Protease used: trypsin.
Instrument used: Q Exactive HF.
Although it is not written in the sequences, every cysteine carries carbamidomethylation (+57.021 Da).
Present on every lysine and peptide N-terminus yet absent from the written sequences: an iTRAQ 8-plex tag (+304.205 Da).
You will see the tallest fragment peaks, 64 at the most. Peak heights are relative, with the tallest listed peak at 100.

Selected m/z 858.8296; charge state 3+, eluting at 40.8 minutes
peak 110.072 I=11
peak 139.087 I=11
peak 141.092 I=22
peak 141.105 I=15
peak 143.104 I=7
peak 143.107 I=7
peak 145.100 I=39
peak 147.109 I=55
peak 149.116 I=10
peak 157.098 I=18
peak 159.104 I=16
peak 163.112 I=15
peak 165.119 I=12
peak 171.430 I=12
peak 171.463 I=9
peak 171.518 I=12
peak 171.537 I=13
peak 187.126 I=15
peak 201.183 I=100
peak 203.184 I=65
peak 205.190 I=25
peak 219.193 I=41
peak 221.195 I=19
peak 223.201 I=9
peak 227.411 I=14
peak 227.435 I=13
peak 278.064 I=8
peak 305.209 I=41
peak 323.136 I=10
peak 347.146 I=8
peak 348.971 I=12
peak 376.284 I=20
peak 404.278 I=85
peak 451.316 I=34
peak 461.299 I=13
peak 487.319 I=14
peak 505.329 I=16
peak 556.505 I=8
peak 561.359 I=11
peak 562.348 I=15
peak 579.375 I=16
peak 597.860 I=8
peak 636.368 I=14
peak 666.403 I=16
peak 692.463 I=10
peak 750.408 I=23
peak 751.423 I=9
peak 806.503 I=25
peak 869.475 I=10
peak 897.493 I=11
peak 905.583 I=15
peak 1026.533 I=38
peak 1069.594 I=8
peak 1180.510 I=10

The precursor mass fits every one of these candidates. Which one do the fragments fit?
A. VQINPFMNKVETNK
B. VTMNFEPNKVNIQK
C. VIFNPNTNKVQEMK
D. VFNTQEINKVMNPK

Pick B, VTMNFEPNKVNIQK. For the b and y ions, the match counts are 3 for A, 11 for B, 2 for C and 2 for D.

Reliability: near certain
What each peak is:
a1 376.284
b1 404.278
y1 451.316
b2-H2O 487.319
b2 505.329
y2-NH3 562.348
y2 579.375
b3 636.368
y3 692.463
b4 750.408
y4 806.503
b5 897.493
y5 905.583
b6 1026.533